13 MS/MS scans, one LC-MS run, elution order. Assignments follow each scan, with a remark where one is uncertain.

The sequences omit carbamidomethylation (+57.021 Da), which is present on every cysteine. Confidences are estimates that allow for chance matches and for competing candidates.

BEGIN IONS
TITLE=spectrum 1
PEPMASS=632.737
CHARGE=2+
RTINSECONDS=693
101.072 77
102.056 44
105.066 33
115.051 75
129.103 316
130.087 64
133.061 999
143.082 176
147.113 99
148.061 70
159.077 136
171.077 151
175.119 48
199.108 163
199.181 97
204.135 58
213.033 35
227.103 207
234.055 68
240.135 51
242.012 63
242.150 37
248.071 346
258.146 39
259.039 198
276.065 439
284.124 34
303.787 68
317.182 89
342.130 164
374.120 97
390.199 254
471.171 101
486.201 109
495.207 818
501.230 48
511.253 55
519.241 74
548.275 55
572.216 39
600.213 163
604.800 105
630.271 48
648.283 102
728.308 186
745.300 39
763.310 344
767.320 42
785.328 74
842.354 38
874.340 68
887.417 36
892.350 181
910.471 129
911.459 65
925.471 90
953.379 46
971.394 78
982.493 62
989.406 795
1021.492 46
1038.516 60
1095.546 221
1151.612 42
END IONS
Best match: unidentified

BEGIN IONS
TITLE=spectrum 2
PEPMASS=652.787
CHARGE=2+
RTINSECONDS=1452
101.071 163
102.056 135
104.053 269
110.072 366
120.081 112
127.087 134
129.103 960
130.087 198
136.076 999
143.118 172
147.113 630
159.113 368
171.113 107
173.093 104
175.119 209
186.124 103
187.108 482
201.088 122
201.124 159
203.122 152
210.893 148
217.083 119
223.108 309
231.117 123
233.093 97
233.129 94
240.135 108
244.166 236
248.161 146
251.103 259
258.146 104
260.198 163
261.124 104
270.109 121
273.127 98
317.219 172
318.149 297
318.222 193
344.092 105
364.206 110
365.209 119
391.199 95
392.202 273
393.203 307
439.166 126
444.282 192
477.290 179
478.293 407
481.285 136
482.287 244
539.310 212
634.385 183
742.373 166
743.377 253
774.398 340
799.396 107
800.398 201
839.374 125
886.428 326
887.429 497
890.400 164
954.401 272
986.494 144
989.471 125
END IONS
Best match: YSVDANCM[+15.9949]SIK selected as M+1, almost certain
Peak labels: y1 +K (147.113) | y2 +I (260.198) | y7 (839.374) | y8 +D (954.401) | b2 +YS (251.103) | y1-18 (129.103) | y1-17 (130.087) | y8-64 (890.400) | y9-64 (989.471) | b2-18 (233.093) | a2 (223.108) | imm(M) (104.053) | imm(Y) (136.076)

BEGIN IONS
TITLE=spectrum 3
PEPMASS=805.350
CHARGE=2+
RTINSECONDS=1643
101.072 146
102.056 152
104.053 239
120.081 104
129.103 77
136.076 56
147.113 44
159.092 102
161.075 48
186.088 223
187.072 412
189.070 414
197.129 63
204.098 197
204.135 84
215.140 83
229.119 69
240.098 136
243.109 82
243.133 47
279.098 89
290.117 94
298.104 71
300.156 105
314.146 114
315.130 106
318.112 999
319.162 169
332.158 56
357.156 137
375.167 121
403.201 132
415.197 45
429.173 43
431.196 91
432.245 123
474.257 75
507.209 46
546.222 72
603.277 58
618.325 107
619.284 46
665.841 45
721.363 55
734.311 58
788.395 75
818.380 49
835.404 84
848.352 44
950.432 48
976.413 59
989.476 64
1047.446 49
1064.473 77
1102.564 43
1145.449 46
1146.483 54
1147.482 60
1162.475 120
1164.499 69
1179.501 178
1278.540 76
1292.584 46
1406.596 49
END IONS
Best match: MGEIDNDNKFNQQG, almost certain
Peak labels: y2 +QG (204.098) | y3 +Q (332.158) | y6 +KFN (721.363) | y7 +N (835.404) | y8 +D (950.432) | y9 +N (1064.473) | y10 +D (1179.501) | y11 +I (1292.584) | b2 +MG (189.070) | b3 +E (318.112) | b4 +I (431.196) | b5 +D (546.222) | b10 (1164.499) | b11 +N (1278.540) | b12 +Q (1406.596) | y2-18 (186.088) | y2-17 (187.072) | y3-18 (314.146) | y3-17 (315.130) | y4-17 (429.173) | y7-17 (818.380) | y9-17 (1047.446) | y10-17 (1162.475) | b10-18 (1146.483) | b10-17 (1147.482) | a2 (161.075) | a3 (290.117) | a4 (403.201) | int EI-28 (215.140) | int ID (229.119) | int NQ (243.109) | int EI (243.133) | int GEI (300.156) | imm(Q) (101.072) | imm(E) (102.056) | imm(M) (104.053) | imm(F) (120.081)

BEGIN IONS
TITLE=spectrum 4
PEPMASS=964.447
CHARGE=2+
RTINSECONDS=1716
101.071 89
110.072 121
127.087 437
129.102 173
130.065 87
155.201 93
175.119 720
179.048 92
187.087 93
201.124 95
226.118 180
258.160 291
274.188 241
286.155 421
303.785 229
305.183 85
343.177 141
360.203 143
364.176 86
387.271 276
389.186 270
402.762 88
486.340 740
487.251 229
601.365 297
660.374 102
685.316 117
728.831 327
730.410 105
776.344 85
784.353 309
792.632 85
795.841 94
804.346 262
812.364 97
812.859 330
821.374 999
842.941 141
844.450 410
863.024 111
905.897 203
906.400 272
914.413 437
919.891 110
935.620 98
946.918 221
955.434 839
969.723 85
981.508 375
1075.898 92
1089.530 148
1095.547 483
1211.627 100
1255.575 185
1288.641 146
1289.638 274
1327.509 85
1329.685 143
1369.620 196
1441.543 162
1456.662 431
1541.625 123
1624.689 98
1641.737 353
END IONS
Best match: VWGQSNCNHNEDVIVR selected as M+1, almost certain
Peak labels: y1 +R (175.119) | y2 +V (274.188) | y3 +I (387.271) | y4 +V (486.340) | y5 +D (601.365) | y6 +E (730.410) | y7 +N (844.450) | y8 +H (981.508) | y9 +N (1095.547) | y10 +C (1255.575) | y11 +N (1369.620) | y11^2 (685.316) | y12 +S (1456.662) | y12^2 (728.831) | y14 +GQ (1641.737) | y14^2 (821.374) | y15^2 +W (914.413) | b2 +VW (286.155) | b3 +G (343.177) | b12 (1441.543) | y13-17^2 (784.353) | y14-17 (1624.689) | y14-18^2 (812.364) | y14-17^2 (812.859) | y15-17^2 (905.897) | a2 (258.160) | prec-17^2 (955.434) | imm(Q) (101.071) | imm(H) (110.072) | y15-17^2 13C (906.400)

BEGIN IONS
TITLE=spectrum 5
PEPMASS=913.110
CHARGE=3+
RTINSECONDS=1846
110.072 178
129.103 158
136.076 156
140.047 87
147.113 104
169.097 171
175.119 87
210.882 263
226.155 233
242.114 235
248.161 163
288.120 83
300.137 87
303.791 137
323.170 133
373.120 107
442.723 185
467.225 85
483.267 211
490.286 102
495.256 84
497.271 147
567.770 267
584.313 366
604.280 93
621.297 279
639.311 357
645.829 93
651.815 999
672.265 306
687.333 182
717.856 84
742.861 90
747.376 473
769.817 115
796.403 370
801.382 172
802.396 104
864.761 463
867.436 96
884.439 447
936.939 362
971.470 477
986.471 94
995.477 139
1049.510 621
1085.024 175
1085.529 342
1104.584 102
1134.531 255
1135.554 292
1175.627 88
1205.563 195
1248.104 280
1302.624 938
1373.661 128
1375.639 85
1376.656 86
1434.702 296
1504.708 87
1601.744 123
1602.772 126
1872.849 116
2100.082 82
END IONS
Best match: SGPPQTAPKPSSPMAPAYSHYTGGPPR selected as M+1, highly likely
Peak labels: y1 +R (175.119) | y5 (483.267) | y6 +T (584.313) | y7 +Y (747.376) | y8 +H (884.439) | y8^2 (442.723) | y9 +S (971.470) | y10 +Y (1134.531) | y10^2 (567.770) | y11 +A (1205.563) | y12 +P (1302.624) | y12^2 (651.815) | y13 +A (1373.661) | y13^2 (687.333) | y14 +M (1504.708) | y15 +P (1601.744) | y15^2 (801.382) | y18 +PSS (1872.849) | y18^2 (936.939) | y20^2 +PK (1049.510) | y21^2 +A (1085.024) | y24^2 +PQT (1248.104) | y25^3 +P (864.761) | b3 +SGP (242.114) | b5 +PQ (467.225) | b7 +TA (639.311) | b15 (1434.702) | b15^2 (717.856) | b20^2 (995.477) | b7-18 (621.297) | b20-18^2 (986.471) | int AP (169.097) | int PK (226.155) | int PMA (300.137) | int PPQ (323.170) | int PPQTA (495.256) | int PKPSS (497.271) | imm(H) (110.072) | imm(Y) (136.076) | y21^2 13C (1085.529)

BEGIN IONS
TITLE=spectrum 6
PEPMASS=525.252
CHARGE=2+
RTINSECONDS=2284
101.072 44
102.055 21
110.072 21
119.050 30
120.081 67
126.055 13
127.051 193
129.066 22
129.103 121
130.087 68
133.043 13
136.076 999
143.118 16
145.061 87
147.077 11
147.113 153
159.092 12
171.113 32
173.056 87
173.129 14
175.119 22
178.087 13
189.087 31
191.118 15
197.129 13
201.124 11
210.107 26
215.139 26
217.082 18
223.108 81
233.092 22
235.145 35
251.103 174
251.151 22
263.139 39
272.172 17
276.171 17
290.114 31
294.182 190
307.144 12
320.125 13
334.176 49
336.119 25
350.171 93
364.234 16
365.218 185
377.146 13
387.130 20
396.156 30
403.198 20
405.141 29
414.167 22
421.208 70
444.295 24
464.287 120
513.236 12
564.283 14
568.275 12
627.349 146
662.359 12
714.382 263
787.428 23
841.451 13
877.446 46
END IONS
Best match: GDYSYVAFK, almost certain
Peak labels: y1 +K (147.113) | y2 +F (294.182) | y3 +A (365.218) | y4 +V (464.287) | y5 +Y (627.349) | y6 +S (714.382) | y7 +Y (877.446) | b2 +GD (173.056) | b3 +Y (336.119) | y1-18 (129.103) | y1-17 (130.087) | y2-18 (276.171) | b4-18 (405.141) | a2 (145.061) | int VA-28 (143.118) | int VA (171.113) | int YS-28 (223.108) | int YS-18 (233.092) | int YV-28 (235.145) | int YS (251.103) | int YV (263.139) | int YVA (334.176) | int SYV (350.171) | int YSY-18 (396.156) | int YSY (414.167) | int SYVA (421.208) | int YSYV (513.236) | imm(F) (120.081) | imm(Y) (136.076)

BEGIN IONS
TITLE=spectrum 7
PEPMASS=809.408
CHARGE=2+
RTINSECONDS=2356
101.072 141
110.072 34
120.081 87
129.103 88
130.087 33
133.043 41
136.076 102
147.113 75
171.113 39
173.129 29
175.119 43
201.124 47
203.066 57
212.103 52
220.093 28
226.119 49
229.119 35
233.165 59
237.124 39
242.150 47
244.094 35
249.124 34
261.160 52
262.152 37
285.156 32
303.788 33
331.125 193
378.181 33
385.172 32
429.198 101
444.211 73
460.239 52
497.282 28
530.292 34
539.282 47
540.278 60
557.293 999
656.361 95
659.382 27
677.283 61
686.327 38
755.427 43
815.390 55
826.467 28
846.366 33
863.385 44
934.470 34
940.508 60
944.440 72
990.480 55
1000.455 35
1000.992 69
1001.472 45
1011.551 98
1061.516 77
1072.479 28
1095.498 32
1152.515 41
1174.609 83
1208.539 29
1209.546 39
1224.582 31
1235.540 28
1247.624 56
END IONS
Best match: SDQLYANAVVPPSEK, almost certain
Peak labels: y1 +K (147.113) | y4 +PSE (460.239) | y5 +P (557.293) | y6 +V (656.361) | y7 +V (755.427) | y8 +A (826.467) | y9 +N (940.508) | y10 +A (1011.551) | y11 +Y (1174.609) | b2 +SD (203.066) | b3 +Q (331.125) | b4 +L (444.211) | b8 (863.385) | b10 +VV (1061.516) | y1-18 (129.103) | y1-17 (130.087) | y5-18 (539.282) | b8-17 (846.366) | b9-18 (944.440) | int AV (171.113) | int QL (242.150) | int DQ (244.094) | int NAV (285.156) | imm(Q) (101.072) | imm(Y) (136.076)

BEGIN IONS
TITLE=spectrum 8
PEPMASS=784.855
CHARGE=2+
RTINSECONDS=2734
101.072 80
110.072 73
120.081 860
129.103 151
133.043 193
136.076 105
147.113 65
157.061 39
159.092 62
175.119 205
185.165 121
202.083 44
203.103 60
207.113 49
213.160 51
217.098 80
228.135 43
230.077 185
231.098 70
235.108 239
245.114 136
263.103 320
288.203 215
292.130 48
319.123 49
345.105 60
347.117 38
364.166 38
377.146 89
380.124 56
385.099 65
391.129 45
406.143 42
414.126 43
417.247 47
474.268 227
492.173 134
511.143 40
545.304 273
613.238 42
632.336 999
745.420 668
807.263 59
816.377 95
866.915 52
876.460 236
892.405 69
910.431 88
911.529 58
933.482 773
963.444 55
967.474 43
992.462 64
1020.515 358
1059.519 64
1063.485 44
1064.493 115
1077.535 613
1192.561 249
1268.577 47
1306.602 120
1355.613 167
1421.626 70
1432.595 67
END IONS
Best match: FDNDGSGMISAGELR, almost certain
Peak labels: y1 +R (175.119) | y2 +L (288.203) | y3 +E (417.247) | y4 +G (474.268) | y5 +A (545.304) | y6 +S (632.336) | y7 +I (745.420) | y8 +M (876.460) | y9 +G (933.482) | y10 +S (1020.515) | y11 +G (1077.535) | y12 +D (1192.561) | y13 +N (1306.602) | y14 +D (1421.626) | b2 +FD (263.103) | b3 +N (377.146) | b4 +D (492.173) | y11-18 (1059.519) | b8-17 (807.263) | a2 (235.108) | int GSG (202.083) | int DN (230.077) | int DND (345.105) | imm(F) (120.081)

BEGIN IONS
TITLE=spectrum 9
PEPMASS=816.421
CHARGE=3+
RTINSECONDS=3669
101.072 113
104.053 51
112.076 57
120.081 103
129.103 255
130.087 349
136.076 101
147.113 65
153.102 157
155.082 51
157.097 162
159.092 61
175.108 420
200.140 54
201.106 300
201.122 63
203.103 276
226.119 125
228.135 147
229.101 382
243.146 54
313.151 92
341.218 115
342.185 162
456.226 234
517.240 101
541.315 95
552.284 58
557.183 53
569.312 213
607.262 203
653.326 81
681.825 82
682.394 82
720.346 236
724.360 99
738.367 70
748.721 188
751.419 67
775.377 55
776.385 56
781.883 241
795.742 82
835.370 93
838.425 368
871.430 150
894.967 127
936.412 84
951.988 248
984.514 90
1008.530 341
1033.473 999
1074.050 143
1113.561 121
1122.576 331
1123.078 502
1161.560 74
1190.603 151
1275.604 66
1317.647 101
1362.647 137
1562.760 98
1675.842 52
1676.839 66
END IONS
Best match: TTPMLNLLSLSNKPTDISANCR selected as M+1, almost certain
Peak labels: y5 (607.262) | y6 +I (720.346) | y7 +D (835.370) | y8 +T (936.412) | y9 +P (1033.473) | y9^2 (517.240) | y10 +K (1161.560) | y11 +N (1275.604) | y12 +S (1362.647) | y12^2 (681.825) | y13^2 +L (738.367) | y14 +S (1562.760) | y14^2 (781.883) | y15 +L (1675.842) | y15^2 (838.425) | y16^2 +L (894.967) | y17^2 +N (951.988) | y18^2 +L (1008.530) | y19^2 +M (1074.050) | y20^2 +P (1122.576) | y20^3 (748.721) | b2 +TT (203.103) | a2 (175.108) | int LN-28 (200.140) | int PM-28 (201.106) | int LS (201.122) | int LN (228.135) | int PM (229.101) | int NK (243.146) | int LNL (341.218) | int PML (342.185) | int PMLN (456.226) | int PMLNL (569.312) | int PMLNLL (682.394) | imm(M) (104.053) | y20^2 13C (1123.078) | y15 13C (1676.839)

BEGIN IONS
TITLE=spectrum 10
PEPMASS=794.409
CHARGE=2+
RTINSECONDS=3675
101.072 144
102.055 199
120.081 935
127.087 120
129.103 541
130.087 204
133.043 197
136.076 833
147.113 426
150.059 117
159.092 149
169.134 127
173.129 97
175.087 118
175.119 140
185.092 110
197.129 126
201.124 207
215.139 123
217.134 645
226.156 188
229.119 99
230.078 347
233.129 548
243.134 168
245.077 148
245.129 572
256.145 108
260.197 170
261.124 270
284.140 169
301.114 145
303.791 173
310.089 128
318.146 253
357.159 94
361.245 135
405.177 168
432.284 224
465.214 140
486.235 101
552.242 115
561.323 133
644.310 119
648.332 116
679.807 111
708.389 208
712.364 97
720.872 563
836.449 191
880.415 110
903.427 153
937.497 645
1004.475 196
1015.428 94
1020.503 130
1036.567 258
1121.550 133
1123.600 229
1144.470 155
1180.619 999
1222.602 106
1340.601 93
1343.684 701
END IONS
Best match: no reliable match

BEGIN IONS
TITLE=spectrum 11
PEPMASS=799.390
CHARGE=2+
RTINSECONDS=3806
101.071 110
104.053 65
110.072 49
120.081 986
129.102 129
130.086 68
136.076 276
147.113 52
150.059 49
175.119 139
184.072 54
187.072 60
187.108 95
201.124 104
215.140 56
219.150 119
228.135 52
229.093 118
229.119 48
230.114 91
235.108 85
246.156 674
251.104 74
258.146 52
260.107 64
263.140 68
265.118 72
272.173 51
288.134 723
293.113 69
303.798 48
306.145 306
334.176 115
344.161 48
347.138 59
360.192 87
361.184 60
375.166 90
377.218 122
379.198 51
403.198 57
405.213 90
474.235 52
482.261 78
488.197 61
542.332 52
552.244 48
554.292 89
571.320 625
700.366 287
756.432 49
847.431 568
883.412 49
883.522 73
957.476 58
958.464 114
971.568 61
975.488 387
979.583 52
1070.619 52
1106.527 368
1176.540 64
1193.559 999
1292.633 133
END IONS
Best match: ASFVSMQFEPLDAR, almost certain
Peak labels: y1 +R (175.119) | y2 +A (246.156) | y3 +D (361.184) | y5 +PL (571.320) | y6 +E (700.366) | y7 +F (847.431) | y8 +Q (975.488) | y9 +M (1106.527) | y10 +S (1193.559) | y11 +V (1292.633) | b3 +ASF (306.145) | b4 +V (405.213) | y3-17 (344.161) | y5-17 (554.292) | y8-18 (957.476) | y8-17 (958.464) | y10-17 (1176.540) | b3-18 (288.134) | b5-18 (474.235) | a4 (377.218) | int DA (187.072) | int VS (187.108) | int LD-28 (201.124) | int LD (229.119) | int SF (235.108) | int MQ (260.107) | int SFV (334.176) | int SMQ (347.138) | imm(Q) (101.071) | imm(M) (104.053) | imm(F) (120.081)

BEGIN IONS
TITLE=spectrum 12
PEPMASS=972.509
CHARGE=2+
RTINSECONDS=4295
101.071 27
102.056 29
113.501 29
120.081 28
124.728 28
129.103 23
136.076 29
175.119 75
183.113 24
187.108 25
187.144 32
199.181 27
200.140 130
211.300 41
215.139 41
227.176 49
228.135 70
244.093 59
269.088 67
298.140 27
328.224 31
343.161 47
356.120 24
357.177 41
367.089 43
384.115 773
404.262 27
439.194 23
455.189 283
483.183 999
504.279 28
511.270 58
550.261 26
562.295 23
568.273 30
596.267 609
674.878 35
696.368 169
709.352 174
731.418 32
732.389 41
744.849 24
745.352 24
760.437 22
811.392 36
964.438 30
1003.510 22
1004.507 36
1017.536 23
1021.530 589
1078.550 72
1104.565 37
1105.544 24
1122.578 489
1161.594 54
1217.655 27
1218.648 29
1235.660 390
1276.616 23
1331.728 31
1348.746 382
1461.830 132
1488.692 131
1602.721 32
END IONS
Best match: N[-17.0265]NGDVILLTPLDYETKR, less likely; or NN[-17.0265]GDVILLTPLDYETKR, less likely
Peak labels, assuming the first: y1 +R (175.119) | y3 +TK (404.262) | y5 +YE (696.368) | y6 +D (811.392) | y8 +PL (1021.530) | y8^2 (511.270) | y9 +T (1122.578) | y10 +L (1235.660) | y11 +L (1348.746) | y11^2 (674.878) | y12 +I (1461.830) | y12^2 (731.418) | b3 +N[-17.0265]NG (269.088) | b4 +D (384.115) | b5 +V (483.183) | b6 +I (596.267) | b7 +L (709.352) | y8-17 (1004.507) | y9-18 (1104.565) | y9-17 (1105.544) | y10-18 (1217.655) | y11-17 (1331.728) | b4-17 (367.089) | b10-17 (1003.510) | a4 (356.120) | a5 (455.189) | a6 (568.273) | int LT-28 (187.144) | int IL-28 (199.181) | int LT (215.139) | int IL (227.176) | int LLT (328.224) | imm(E) (102.056) | imm(Y) (136.076) | y10-18 13C (1218.648)

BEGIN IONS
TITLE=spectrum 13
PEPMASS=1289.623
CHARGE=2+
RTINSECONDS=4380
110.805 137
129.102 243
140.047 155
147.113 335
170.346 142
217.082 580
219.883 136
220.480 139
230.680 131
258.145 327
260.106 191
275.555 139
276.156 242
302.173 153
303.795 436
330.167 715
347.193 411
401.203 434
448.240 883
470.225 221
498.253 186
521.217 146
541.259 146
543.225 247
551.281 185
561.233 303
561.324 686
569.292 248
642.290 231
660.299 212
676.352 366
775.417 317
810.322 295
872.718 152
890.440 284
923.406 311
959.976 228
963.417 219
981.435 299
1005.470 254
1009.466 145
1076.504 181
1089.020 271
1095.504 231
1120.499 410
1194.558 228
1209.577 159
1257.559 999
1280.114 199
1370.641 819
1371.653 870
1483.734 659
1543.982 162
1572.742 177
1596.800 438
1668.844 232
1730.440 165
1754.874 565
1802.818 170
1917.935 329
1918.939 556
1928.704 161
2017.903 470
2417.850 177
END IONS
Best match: SELACVYSALILHDDDVDITAEK selected as M+1, almost certain
Peak labels: y1 +K (147.113) | y2 +E (276.156) | y3 +A (347.193) | y4 +T (448.240) | y5 +I (561.324) | y6 +D (676.352) | y7 +V (775.417) | y8 +D (890.440) | y9 +D (1005.470) | y10 +D (1120.499) | y11 +H (1257.559) | y12 +L (1370.641) | y13 +I (1483.734) | y14 +L (1596.800) | y16 +SA (1754.874) | y17 +Y (1917.935) | y19^2 +CV (1089.020) | b2 +SE (217.082) | b3 +L (330.167) | b4 +A (401.203) | b5 +C (561.233) | b6 +V (660.299) | b9 +YSA (981.435) | b16 (1802.818) | y1-18 (129.102) | y2-18 (258.145) | b5-18 (543.225) | b6-18 (642.290) | b9-18 (963.417) | b10-18 (1076.504) | a3 (302.173) | prec-18^2 (1280.114) | int CV (260.106) | y12 13C (1371.653) | y17 13C (1918.939)

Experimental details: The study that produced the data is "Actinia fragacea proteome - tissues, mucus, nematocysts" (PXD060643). Sample source (organism): Actinia fragacea. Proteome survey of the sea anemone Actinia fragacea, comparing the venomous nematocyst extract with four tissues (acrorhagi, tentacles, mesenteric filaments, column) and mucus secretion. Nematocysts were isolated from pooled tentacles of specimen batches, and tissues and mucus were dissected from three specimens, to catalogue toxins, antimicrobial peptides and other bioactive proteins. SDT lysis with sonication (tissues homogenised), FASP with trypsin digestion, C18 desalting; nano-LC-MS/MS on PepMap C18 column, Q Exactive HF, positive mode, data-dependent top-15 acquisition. Experimental condition: extract: SDT buffer protein extract, trypsin digest. The digest was prepared with trypsin. Instrument: Q Exactive HF (fragmentation by HCD).